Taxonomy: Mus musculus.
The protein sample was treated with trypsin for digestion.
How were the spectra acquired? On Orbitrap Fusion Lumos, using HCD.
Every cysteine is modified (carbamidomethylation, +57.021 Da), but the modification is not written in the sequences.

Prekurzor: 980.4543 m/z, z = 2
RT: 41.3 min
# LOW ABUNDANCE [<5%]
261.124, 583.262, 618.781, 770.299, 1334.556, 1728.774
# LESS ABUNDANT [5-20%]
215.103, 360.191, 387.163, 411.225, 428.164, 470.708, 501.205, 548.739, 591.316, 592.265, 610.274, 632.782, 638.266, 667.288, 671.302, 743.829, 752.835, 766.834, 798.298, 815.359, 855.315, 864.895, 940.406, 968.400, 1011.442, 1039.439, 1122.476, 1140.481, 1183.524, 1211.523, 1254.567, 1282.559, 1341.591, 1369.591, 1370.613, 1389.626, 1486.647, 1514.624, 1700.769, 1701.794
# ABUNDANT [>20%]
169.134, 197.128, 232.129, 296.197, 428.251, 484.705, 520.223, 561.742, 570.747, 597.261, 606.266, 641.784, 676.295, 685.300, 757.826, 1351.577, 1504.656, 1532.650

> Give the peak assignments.
y2 232.129
y4 428.251
y5 591.316
b3 387.163
b4 501.205
b5 638.266
b6 798.298
b7 855.315
b8 968.400
b9 1039.439
b9++ 520.223
b10 1140.481
b10++ 570.747
b11 1211.523
b11++ 606.266
b12 1282.559
b12++ 641.784
b13 1369.591
b13++ 685.300
b14 1532.650
b14++ 766.834
b15++ 815.359
b16 1728.774
b16++ 864.895
y2-NH3 215.103
y4-NH3 411.225
b10-H2O 1122.476
b10-H2O++ 561.742
b11-H2O++ 597.261
b12-H2O++ 632.782
b13-H2O 1351.577
b13-H2O++ 676.295
b14-H2O++ 757.826
a5 610.274
a6 770.299
a8 940.406
a9 1011.442
a11 1183.524
a12 1254.567
a13 1341.591
a14 1504.656
internal PV-CO 169.134
internal PV 197.128
internal YP 261.124
internal PVV 296.197
internal YPV 360.191

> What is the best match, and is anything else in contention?
- DRDNHCGLATAASYPVVN | 0.99

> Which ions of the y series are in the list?
y2, y4 and y5.

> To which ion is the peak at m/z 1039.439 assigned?
Peak at m/z 1039.439, assigned b9: the first 9 residues (DRDNHCGLA), charge 1+.

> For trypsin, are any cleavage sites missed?
1, C-terminal to R2.